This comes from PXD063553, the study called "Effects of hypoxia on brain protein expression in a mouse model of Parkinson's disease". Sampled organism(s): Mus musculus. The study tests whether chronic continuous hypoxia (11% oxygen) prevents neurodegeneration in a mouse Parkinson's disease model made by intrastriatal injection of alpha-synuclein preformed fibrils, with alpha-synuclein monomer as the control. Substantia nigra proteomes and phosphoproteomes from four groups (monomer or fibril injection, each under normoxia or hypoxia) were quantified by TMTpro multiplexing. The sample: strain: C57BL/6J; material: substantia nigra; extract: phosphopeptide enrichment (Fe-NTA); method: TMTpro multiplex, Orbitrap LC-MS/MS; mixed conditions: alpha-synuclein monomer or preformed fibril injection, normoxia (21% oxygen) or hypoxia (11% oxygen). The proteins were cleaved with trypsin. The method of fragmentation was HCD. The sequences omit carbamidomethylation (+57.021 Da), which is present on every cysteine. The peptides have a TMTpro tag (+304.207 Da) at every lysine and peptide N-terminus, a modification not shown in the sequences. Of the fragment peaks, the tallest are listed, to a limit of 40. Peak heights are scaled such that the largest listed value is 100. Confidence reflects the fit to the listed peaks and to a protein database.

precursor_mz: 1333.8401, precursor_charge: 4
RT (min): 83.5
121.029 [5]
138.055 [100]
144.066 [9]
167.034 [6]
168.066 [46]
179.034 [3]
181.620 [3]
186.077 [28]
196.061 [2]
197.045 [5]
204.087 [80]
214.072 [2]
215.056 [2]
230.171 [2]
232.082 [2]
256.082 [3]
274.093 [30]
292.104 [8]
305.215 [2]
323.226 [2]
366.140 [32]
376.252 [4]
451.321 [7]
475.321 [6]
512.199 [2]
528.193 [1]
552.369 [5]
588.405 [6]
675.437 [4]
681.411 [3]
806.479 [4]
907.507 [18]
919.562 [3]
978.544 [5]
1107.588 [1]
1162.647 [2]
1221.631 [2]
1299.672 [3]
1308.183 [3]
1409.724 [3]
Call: AVISMLN(+2715.96)ETMNEAPEETK as its M+1 isotope
Conf.: very likely
Mods: an N-glycan of composition HexNAc5Hex6Fuc1NeuAc2 on N7
Molecular formula: C203[13C]14H358N30[15N]4O113S2
Theoretical neutral mass: 5330.3105 Da
Bonds covered: 14 of 17
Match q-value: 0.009
Source protein: Excitatory amino acid transporter 2 (Slc1a2, P43006)
Organism: Mus musculus
Measured neutral mass: 5331.331 Da (M+1 peak)
Peak identities: 138.055 ox HexNAc fragment | 144.066 ox HexNAc fragment | 168.066 ox HexNAc-2H2O | 186.077 ox HexNAc-H2O | 204.087 ox HexNAc | 274.093 ox NeuAc-H2O | 292.104 ox NeuAc | 305.215 tag ion | 366.140 ox HexHexNAc | 376.252 b(1) | 451.321 y(1) | 475.321 b(2) | 512.199 ox HexHexNAcFuc | 528.193 ox Hex2HexNAc | 552.369 y(2) | 588.405 b(3) | 675.437 b(4) | 681.411 y(3) | 806.479 b(5) | 907.507 y(5) | 919.562 b(6) | 978.544 y(6) | 1107.588 y(7) | 1162.647 b(8) | 1221.631 y(8) | 1308.183 Y0++ | 1409.724 Y1++